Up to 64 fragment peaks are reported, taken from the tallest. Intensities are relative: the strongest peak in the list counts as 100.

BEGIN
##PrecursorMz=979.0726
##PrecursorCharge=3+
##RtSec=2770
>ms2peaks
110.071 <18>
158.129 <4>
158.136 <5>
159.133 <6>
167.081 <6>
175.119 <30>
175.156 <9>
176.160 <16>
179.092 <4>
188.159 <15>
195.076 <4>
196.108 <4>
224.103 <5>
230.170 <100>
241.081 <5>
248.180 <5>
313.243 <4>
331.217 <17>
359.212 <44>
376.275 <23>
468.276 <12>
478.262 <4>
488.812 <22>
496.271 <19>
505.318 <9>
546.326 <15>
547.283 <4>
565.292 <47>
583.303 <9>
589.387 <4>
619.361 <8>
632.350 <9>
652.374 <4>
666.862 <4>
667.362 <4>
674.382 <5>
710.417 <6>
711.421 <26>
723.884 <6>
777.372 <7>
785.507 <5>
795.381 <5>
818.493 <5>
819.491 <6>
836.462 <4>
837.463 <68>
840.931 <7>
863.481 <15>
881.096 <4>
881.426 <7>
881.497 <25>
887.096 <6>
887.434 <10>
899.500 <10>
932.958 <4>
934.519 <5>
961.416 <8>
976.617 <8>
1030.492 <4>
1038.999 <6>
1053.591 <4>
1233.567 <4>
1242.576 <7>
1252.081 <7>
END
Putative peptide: (tmt)-EHSPDS(ph)DAY(ph)NS(ph)GDDK(tmt)NEK(tmt)
Chance of being right: 80%
Next best: (tmt)-EHS(ph)PDS(ph)DAYNS(ph)GDDK(tmt)NEK(tmt) (15%)
Taxon: Homo sapiens | Observed mass: 2934.196 Da
Peak annotations, assuming the first: 110.071 immonium H, 230.170 intact tag, 331.217 a1, 359.212 b1, 376.275 y1, 468.276 a2, 478.262 b2-18, 488.812 y4^2, 496.271 b2, 505.318 y2, 546.326 y5^2, 565.292 b3-18, 583.303 b3, 619.361 y3, 632.350 y7^2, 666.862 y8-98^2, 667.362 y8-98^2 iso1, 723.884 y9-98^2, 777.372 b5-18, 795.381 b5, 976.617 y4

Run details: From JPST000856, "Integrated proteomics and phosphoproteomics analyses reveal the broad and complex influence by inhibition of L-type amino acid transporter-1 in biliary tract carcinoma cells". The sample was obtained from Homo sapiens. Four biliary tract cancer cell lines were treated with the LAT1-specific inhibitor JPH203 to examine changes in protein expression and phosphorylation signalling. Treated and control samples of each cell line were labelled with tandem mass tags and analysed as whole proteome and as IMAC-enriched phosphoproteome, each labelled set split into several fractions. Proteolysis was carried out with trypsin. Acquired on Q Exactive.